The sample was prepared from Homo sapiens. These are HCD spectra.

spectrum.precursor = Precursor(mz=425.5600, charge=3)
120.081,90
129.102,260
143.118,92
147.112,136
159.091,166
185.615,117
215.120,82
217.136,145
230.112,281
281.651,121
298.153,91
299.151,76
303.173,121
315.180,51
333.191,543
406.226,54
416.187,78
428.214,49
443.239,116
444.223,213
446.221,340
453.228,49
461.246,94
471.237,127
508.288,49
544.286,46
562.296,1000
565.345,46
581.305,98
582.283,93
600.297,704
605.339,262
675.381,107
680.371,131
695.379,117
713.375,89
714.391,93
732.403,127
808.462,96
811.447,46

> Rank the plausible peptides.
KWMPGITQWK
Confidence: 99%
Next best: -

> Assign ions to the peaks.
129.10 y1-H2O | 147.11 y1 | 159.09 W immonium | 230.11 int(TQ) | 281.65 y4^2 | 298.15 b2-NH3 | 315.18 b2 | 333.19 y2 | 406.23 y7-H2O^2 | 428.21 b3-H2O | 443.24 y3-H2O | 444.22 y3-NH3 | 446.22 b3 | 461.25 y3 | 544.29 y4-H2O | 562.30 y4 | 582.28 b5-H2O | 600.30 b5 | 675.38 y5 | 713.38 b6 | 714.39 y6-H2O | 732.40 y6 | 811.45 y7-H2O

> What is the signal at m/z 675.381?
m/z 675.381 is identified as y5, representing the last 5 residues (ITQWK), charge 1+.